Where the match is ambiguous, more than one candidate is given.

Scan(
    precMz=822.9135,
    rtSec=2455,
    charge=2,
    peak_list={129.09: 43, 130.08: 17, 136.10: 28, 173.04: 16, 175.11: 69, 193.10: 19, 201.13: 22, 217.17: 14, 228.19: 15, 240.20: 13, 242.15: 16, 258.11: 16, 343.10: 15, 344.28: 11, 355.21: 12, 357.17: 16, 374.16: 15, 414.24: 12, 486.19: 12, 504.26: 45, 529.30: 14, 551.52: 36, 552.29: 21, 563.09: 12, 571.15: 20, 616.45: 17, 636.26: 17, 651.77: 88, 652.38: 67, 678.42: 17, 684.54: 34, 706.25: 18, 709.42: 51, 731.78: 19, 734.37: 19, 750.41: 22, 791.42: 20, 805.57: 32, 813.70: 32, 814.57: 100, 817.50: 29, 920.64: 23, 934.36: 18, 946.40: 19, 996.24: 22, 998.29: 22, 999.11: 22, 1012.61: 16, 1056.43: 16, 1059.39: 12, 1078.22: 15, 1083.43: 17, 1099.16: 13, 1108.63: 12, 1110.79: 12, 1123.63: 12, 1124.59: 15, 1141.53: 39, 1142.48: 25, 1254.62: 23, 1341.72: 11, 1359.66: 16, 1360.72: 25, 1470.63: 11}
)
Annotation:
y1 175.11
y4 504.26
y7 817.50
y8 946.40
y10++ 616.45
y11++ 651.77
y12++ 709.42
b2 228.19
b3 343.10
b4 414.24
b9 1012.61
b10 1141.53
b11 1254.62
b12 1341.72
b13 1470.63
y3-NH3 374.16
y4-H2O 486.19
b10-NH3 1124.59
parent-H2O++ 813.70
b10 isotope 1142.48
Match: LNDAERELAEISER (prob. 99%)
Mods: none | Molecular formula: C67H113N21O27 | Intensity explained: 37% | Backbone bonds with an ion: 10 of 13 | Protein: Solute carrier family 4 (anion exchanger), member 1, adaptor protein (Slc4a1ap, E9PX68) | Protein's organism: Mus musculus | Measured neutral mass: 1643.812 Da | Stretches of unproven order: L1-N2, E5-R6, L8-A9

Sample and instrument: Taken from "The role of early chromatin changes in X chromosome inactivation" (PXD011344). Organism of origin: Mus musculus. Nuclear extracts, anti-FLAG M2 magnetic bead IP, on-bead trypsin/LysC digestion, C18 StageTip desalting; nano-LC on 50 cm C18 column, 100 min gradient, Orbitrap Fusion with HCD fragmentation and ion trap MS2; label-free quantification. Sample details: strain: TX1072 female embryonic stem cell line or derived clone; material: embryonic stem cell nuclear extract; extract: anti-FLAG immunoprecipitation, on-bead digest. Peptides were generated by digestion with trypsin. The measurements used Orbitrap Fusion as the mass spectrometer and HCD for fragmentation. The fragment scans are low resolution (about ±0.5 m/z).